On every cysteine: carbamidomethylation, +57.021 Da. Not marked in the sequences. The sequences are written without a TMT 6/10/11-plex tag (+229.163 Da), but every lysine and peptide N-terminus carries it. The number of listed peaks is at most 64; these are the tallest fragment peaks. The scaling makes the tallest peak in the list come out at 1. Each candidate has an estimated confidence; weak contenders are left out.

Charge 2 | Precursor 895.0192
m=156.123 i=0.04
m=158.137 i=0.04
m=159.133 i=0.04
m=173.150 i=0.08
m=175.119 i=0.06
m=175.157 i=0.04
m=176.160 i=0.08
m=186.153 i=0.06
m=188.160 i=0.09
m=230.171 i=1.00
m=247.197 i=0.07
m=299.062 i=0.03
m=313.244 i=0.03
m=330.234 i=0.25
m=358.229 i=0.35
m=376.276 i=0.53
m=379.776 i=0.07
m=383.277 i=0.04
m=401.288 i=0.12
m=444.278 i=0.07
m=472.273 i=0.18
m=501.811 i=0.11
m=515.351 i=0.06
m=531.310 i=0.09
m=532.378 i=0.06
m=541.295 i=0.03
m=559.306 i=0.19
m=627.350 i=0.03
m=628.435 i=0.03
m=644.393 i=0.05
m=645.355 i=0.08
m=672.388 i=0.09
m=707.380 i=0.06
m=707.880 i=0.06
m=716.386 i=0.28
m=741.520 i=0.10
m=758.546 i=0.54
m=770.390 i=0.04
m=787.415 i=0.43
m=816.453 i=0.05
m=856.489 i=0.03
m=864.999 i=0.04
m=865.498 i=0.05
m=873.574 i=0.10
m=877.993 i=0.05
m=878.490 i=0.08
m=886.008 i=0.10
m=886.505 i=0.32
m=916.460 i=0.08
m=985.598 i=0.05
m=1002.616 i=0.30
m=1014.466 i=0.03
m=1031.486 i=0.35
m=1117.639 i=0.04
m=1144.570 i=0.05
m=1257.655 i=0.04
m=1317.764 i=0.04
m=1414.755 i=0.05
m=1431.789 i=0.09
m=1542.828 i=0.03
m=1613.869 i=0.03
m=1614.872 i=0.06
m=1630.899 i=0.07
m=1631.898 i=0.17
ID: QNSLDEDLIRK
How sure: 99%
Molecular formula: C71[13C]8H135N19[15N]2O25
Mass error: +5.1 ppm
Intensity explained: 74%
Bond coverage: 10 of 10
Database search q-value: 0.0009
Taxon: Mus musculus
Neutral mass: 1788.024 Da
Order not shown by the fragments: none
Fragment matches: intact tag 230.171, a(1) 330.234, b(1) 358.229, y(1) 376.276, int LIR 383.277, a(2) 444.278, b(2) 472.273, y(6)++ 501.811, y(2)-NH3 515.351, a(3) 531.310, y(2) 532.378, b(3)-H2O 541.295, b(3) 559.306, y(3)-NH3 628.435, a(4) 644.393, b(4) 672.388, b(10)++ 707.380, b(10)++ isotope 707.880, y(4)-NH3 741.520, y(4) 758.546, b(5)-NH3 770.390, b(5) 787.415, y(5) 873.574, precursor-H2O++ 886.008, precursor-NH3++ 886.505, b(6) 916.460, y(6)-NH3 985.598, y(6) 1002.616, b(7)-NH3 1014.466, b(7) 1031.486, y(7) 1117.639, b(8) 1144.570, b(9) 1257.655, y(9) 1317.764

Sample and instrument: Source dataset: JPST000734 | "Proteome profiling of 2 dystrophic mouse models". Biological source: Mus musculus. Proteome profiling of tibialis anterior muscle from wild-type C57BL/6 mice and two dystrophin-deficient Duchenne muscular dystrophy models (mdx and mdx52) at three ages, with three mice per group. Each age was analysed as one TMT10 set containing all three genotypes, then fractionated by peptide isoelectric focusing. The sample: strain: C57BL/6 background; material: tibialis anterior muscle; health: mixed: healthy and Duchenne muscular dystrophy models; time: 80 weeks of age; multiplexed genotypes: wild type, mdx, mdx52 (3 mice each); fraction: IEF fraction 58. The proteins were cleaved with trypsin. Instrument: Q Exactive; fragmentation: HCD.